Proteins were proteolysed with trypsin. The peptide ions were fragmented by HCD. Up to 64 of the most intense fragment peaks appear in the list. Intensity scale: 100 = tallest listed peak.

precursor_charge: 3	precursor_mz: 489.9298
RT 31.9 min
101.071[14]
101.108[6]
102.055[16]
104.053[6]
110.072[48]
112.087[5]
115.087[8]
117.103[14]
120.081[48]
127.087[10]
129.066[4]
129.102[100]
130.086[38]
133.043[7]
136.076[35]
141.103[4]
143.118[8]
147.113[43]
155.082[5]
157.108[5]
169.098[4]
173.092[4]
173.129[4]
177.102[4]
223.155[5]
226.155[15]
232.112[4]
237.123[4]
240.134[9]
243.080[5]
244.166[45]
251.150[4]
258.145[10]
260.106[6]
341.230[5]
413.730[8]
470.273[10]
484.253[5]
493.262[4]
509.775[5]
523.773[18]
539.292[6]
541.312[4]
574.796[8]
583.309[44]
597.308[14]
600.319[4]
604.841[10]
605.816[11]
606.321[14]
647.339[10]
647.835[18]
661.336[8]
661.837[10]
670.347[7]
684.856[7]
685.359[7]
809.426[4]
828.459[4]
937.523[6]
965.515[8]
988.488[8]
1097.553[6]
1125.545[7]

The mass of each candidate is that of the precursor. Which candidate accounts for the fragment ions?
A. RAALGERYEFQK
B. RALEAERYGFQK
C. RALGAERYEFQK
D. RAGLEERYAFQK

It is B, RALEAERYGFQK. The b and y ions that match come to 4 for A, 10 for B, 5 for C and 4 for D.

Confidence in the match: 0.99
Assignments:
101.071,imm(Q)
101.108,imm(K)
102.055,imm(E)
112.087,imm(R-NH3)
120.081,imm(F)
129.102,y1-H2O
130.086,y1-NH3
136.076,imm(Y)
147.113,y1
240.134,y4²⁺
258.145,y2-NH3
341.230,b3
413.730,b7²⁺
470.273,b4
484.253,parent-NH3³⁺
523.773,b9²⁺
541.312,b5
597.308,b10²⁺
647.339,y11-H2O²⁺
661.336,b11²⁺
661.837,b11²⁺ M+1
670.347,b6
809.426,b7-NH3